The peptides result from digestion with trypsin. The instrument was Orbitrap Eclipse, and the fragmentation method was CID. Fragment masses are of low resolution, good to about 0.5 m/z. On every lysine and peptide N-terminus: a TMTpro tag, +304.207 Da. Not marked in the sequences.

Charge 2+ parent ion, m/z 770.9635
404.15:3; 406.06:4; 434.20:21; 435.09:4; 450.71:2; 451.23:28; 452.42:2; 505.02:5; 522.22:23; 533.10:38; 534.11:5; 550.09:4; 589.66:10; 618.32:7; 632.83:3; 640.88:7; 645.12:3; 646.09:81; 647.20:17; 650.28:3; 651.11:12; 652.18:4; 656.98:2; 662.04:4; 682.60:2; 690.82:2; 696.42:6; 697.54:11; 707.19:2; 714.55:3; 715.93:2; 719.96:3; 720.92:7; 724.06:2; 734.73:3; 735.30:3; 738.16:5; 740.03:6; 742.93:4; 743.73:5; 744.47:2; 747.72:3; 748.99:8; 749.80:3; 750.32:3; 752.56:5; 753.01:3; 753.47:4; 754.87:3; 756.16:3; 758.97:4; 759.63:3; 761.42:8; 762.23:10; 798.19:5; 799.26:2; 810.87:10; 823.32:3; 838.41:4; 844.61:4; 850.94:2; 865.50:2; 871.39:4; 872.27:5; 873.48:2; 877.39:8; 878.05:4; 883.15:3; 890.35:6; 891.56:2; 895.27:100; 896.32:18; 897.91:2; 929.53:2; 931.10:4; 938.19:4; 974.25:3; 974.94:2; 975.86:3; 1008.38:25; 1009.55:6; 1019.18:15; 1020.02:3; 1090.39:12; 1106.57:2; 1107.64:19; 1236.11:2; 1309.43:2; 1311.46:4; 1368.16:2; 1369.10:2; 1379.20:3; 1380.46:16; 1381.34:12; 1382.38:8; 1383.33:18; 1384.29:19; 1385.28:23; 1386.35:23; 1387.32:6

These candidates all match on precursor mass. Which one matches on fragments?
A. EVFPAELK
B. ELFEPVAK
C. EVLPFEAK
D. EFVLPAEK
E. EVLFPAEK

Which one? C, EVLPFEAK. Number of matched b and y ions: 7 for A, 7 for B, 15 for C, 6 for D and 11 for E.

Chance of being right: 0.99
Fragment matches: y1 = 451.23, y2 = 522.22, y3 = 651.11, y4 = 798.19, y5 = 895.27, y6 = 1008.38, y7 = 1107.64, b2 = 533.10, b3 = 646.09, b5 = 890.35, b6 = 1019.18, b7 = 1090.39, y5-H2O = 877.39, b5-H2O = 872.27, a1 = 406.06, a3 = 618.32, b1 or y1-NH3 = 434.20, y1+i = 452.42, b2+i = 534.11, b3+i = 647.20, y3+i = 652.18, y4+i = 799.26, y5+i = 896.32, y6+i = 1009.55, b6+i = 1020.02